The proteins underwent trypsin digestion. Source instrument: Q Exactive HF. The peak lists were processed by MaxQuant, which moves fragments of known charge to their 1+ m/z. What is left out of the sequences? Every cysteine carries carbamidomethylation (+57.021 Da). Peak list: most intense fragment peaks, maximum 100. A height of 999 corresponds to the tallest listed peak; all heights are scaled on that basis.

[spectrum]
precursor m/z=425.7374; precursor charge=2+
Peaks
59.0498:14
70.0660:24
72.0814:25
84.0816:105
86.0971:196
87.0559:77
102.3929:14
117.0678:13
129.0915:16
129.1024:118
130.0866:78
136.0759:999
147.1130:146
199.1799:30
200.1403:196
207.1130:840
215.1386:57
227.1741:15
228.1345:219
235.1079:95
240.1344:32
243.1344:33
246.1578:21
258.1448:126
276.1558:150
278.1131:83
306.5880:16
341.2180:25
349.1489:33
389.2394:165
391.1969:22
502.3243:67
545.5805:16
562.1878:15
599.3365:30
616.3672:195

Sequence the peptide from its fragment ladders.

The precursor sits at m/z 425.7374 with charge 2+, so the neutral mass is 849.460 Da.

The y series goes from the C-terminus, and its starting value is water plus a proton (19.018):
y1 147.1130: +128.0952 = K
y2 276.1558: +129.0428 = E
y3 389.2394: +113.0836 = L/I
y4 502.3243: +113.0849 = L/I
y5 616.3672: +114.0429 = N
Intact peptide (MH+) less the final y ion: 234.10 = possibly A + Y, or F + S, or H + P (order not shown)

The b ions, taken from the N-terminus, build up from a proton (1.007):
b2 235.1079: +234.1006 = possibly A + Y, or F + S, or H + P (order not shown)
b3 349.1489: +114.0410 = N

Result: {234.1006}NLLEK, incomplete where a mass is shown. Mass does not tell L from I, so L stands for either.

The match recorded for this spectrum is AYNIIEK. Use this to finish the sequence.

AY accounts for the 234.1006 gap (calc. 234.100).
Whole peptide: calculated 849.460 Da, measured 849.460.

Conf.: confident
What each peak is: 136.0759 -> immonium Y, 207.1130 -> a2, 228.1345 -> internal-NI, 86.0971 -> immonium L/I, 200.1403 -> internal-NI-CO, 616.3672 -> y5, 389.2394 -> y3, 276.1558 -> y2, 147.1130 -> y1, 258.1448 -> y2-H2O, 129.1024 -> y1-H2O, 84.0816 -> immonium K-NH3, 235.1079 -> b2, 278.1131 -> internal-YN, 130.0866 -> y1-NH3, 87.0559 -> immonium N, 502.3243 -> y4, 215.1386 -> internal-IE-CO, 349.1489 -> b3, 243.1344 -> internal-IE, 199.1799 -> internal-II-CO, 599.3365 -> y5-NH3, 341.2180 -> internal-NII, 391.1969 -> internal-YNI, 227.1741 -> internal-II